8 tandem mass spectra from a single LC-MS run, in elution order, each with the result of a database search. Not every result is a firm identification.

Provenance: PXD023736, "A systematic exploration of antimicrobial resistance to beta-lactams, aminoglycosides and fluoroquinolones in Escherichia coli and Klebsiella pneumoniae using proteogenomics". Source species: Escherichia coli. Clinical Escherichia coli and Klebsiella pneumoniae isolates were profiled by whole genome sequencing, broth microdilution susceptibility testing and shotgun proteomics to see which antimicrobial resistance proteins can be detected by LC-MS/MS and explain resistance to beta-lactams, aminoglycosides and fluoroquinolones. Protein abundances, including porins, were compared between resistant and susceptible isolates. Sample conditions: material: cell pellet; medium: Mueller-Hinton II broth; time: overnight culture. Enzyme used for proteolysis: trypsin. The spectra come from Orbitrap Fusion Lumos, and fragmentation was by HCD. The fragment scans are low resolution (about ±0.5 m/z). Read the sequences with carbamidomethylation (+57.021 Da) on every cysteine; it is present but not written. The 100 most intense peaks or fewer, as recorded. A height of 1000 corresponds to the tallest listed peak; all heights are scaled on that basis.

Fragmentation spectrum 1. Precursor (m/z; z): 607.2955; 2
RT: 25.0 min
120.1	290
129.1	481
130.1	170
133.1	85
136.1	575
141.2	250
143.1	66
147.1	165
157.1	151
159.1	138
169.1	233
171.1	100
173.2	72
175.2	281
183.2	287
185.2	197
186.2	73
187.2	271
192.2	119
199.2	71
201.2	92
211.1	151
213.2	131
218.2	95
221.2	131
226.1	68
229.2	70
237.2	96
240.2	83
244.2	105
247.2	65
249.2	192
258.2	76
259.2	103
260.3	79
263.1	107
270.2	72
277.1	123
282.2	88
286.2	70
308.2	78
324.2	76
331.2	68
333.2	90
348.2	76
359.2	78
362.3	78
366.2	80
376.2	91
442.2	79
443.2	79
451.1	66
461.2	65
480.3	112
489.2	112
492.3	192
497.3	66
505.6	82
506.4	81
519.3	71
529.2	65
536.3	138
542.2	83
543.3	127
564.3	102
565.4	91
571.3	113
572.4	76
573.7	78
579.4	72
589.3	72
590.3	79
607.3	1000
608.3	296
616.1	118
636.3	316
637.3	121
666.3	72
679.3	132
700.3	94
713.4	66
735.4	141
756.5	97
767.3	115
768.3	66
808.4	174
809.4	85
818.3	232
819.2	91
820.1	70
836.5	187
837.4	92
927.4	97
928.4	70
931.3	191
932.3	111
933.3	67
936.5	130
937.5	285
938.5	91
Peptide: M[Oxidation]ETTVFLSNR [probable]
Explained peaks:
| m/z | ion |
|---|---|
| 120.1 | imm. F |
| 157.1 | y(1)-18 |
| 175.2 | y(1) |
| 249.2 | a(2) |
| 259.2 | b(2)-18 |
| 277.1 | b(2) |
| 376.2 | y(3) |
| 461.2 | b(4)-18 |
| 489.2 | y(4) |
| 636.3 | y(5) |
| 637.3 | y(5) isotope |
| 735.4 | y(6) |
| 836.5 | y(7) |
| 837.4 | y(7) isotope |
| 937.5 | y(8) |
| 938.5 | y(8) isotope |

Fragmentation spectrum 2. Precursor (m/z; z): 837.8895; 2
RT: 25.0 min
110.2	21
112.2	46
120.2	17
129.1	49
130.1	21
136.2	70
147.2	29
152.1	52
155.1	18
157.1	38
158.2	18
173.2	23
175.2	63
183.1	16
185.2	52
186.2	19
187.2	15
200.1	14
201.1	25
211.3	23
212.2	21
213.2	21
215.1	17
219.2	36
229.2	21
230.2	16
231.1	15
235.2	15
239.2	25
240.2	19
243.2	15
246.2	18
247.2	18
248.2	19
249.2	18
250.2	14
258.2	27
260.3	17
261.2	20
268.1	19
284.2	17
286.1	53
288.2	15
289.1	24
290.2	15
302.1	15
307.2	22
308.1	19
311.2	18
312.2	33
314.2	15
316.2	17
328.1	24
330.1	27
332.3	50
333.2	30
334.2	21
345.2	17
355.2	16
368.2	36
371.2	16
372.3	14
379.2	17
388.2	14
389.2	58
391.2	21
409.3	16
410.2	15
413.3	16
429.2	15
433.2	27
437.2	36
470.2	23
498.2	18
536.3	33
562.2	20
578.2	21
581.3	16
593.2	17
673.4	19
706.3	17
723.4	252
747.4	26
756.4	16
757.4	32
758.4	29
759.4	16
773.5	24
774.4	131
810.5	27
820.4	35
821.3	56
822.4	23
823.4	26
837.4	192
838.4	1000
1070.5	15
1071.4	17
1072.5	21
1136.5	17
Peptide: unassigned

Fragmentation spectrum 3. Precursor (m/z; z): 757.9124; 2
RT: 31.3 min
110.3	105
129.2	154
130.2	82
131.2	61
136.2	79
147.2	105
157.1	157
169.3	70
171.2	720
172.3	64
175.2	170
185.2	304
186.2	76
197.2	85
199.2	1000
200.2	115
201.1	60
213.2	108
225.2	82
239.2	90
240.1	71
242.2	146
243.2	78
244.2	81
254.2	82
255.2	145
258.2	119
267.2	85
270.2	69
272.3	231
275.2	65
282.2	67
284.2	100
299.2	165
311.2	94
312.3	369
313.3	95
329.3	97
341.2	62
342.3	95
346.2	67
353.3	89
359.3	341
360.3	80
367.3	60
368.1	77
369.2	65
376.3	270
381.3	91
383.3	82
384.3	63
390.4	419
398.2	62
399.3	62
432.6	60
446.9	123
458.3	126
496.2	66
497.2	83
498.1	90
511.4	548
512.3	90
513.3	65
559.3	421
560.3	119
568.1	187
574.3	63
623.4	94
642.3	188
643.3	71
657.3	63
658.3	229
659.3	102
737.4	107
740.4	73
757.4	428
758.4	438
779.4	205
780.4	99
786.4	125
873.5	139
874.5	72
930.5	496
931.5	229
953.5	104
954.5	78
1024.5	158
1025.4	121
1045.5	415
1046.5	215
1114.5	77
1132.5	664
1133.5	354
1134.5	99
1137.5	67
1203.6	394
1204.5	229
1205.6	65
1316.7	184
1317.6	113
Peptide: unassigned

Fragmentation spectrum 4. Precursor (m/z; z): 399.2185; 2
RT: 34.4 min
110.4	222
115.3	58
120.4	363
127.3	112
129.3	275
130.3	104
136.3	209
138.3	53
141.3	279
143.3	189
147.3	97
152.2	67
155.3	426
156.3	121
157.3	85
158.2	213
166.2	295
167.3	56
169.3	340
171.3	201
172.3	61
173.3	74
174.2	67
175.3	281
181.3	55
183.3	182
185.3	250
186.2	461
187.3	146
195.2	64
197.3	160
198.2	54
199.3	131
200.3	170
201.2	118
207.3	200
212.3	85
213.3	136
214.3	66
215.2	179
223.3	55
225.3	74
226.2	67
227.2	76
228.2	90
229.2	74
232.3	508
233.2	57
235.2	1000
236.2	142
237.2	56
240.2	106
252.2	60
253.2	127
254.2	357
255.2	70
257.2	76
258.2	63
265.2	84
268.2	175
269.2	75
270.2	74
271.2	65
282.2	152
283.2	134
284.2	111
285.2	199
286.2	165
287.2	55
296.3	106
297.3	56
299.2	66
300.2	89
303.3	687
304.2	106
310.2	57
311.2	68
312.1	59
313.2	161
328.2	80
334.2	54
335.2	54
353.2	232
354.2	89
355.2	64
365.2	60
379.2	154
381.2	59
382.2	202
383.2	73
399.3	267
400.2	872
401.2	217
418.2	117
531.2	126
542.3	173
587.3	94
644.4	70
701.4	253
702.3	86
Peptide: not identified

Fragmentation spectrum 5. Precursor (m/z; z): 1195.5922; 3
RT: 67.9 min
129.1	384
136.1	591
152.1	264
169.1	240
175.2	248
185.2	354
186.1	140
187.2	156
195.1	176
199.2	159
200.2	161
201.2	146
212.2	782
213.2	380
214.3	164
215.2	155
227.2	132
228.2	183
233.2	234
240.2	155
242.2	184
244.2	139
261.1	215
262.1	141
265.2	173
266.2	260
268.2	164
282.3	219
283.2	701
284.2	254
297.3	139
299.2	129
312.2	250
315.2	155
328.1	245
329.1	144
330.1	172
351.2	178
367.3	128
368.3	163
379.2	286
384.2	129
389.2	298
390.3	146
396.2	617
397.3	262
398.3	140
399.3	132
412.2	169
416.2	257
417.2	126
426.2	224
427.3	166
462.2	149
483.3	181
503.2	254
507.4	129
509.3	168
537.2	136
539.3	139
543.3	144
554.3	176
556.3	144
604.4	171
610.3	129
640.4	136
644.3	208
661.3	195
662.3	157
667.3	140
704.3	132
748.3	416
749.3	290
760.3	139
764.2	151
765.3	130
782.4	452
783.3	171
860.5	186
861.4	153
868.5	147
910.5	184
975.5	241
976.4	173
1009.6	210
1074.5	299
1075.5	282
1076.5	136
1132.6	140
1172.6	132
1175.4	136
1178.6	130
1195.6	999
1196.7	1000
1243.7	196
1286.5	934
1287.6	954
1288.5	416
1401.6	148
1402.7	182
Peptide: unidentified

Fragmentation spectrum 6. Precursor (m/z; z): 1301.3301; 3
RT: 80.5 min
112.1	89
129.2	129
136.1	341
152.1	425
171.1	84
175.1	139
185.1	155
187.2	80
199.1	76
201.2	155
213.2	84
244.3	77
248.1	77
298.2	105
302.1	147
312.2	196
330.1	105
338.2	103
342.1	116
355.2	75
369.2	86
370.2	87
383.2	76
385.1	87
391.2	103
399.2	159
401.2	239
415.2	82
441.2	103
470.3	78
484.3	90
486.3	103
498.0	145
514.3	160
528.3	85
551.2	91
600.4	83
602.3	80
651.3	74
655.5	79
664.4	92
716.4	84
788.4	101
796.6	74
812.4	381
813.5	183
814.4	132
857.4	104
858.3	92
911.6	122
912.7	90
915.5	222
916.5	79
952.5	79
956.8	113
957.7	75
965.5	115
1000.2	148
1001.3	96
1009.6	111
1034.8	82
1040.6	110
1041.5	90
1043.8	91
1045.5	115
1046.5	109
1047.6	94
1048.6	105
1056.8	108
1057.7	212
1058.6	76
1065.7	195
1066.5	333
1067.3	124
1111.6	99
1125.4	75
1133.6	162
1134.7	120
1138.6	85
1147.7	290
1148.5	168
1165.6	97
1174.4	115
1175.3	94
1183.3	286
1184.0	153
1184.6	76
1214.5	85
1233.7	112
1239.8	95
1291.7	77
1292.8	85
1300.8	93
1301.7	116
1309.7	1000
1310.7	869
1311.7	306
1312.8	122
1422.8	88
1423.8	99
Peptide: none found

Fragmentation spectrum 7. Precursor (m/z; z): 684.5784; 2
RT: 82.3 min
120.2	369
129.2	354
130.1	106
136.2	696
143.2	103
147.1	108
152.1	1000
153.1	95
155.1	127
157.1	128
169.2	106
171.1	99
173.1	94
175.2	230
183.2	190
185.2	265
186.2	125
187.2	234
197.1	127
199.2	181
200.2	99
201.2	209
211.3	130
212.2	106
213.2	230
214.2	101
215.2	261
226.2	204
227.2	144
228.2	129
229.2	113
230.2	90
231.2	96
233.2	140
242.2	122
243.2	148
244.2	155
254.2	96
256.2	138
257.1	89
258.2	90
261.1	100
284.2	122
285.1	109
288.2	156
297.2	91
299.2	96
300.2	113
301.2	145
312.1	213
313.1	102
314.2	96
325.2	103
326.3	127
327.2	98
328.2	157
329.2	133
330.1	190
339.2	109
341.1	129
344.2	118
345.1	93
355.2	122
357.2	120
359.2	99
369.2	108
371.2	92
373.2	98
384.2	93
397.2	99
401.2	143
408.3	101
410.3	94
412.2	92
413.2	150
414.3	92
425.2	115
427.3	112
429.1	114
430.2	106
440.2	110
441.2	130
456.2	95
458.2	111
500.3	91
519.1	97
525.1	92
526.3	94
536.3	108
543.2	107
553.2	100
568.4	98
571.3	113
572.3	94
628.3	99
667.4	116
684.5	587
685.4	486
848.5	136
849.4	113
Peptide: unknown

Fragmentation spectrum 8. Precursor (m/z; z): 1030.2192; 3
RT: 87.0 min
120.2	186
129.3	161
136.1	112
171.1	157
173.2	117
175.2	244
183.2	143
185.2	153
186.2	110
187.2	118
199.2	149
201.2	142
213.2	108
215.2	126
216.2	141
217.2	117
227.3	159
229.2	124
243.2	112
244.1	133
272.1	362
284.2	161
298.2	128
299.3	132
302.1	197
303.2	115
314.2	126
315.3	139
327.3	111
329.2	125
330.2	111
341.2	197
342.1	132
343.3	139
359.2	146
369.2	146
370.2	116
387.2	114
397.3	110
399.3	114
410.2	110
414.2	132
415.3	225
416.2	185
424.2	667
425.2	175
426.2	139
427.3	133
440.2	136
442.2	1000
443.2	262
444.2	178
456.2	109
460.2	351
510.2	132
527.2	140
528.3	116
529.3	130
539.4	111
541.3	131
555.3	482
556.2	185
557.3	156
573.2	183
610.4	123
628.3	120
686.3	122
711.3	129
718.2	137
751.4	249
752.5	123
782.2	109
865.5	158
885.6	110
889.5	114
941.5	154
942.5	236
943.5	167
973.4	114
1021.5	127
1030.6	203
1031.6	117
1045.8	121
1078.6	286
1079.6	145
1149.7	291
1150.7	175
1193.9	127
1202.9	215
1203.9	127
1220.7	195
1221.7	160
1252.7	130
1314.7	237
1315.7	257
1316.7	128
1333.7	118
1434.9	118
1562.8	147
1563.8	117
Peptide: no confident match